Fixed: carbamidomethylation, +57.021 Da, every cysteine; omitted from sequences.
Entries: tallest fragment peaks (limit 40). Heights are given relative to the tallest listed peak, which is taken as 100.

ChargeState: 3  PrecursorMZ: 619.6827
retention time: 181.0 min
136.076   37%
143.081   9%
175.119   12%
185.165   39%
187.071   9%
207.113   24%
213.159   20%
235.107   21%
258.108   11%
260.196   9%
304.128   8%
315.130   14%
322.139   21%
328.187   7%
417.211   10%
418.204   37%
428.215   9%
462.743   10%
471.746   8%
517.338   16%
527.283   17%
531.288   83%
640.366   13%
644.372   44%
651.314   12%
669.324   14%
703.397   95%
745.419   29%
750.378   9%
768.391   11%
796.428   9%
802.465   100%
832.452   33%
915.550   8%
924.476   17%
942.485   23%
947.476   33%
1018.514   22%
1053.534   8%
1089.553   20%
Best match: LVDAQITNSIVGEGSILK - 99%
PTMs: none
Formula: C81H141N21O28
Error: +0.4 ppm
Share of listed intensity explained: 41%
Cleavages seen: 9 of 17
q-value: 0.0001
Precursor neutral mass: 1856.026 Da
Order taken from the database: L1-V2, A4-Q5, T7-S9, G12-E13, G14-I16, L17-K18
Peak annotations: y2 +LK = 260.196, y5 +GSI = 517.338, y7 +GE = 703.397, y8 +V = 802.465, y9 +I = 915.550, b2 +LV = 213.159, b3 +D = 328.187, b5 +AQ = 527.283, b6 +I = 640.366, b9 +TNS = 942.485, b9-H2O = 924.476, a2 = 185.165, internal DAQ = 315.130, internal DAQI = 428.215
Probably mixed in: YASYALVAADSTILNER (3+, m/z 619.65): y1 = 175.119, b2 = 235.107, b3 = 322.139, y3 = 418.204, y4 = 531.288, y5 = 644.372, b6 = 669.324, y6 = 745.419, b7 = 768.391, y7 = 832.452, y8 = 947.476, y9 = 1018.514, y10 = 1089.553

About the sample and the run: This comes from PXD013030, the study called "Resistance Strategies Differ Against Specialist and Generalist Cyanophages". Sample details: organism: Synechococcus; treatment: uninfected. The peptides result from digestion with trypsin. Mass spectrometer Q Exactive, fragmentation HCD.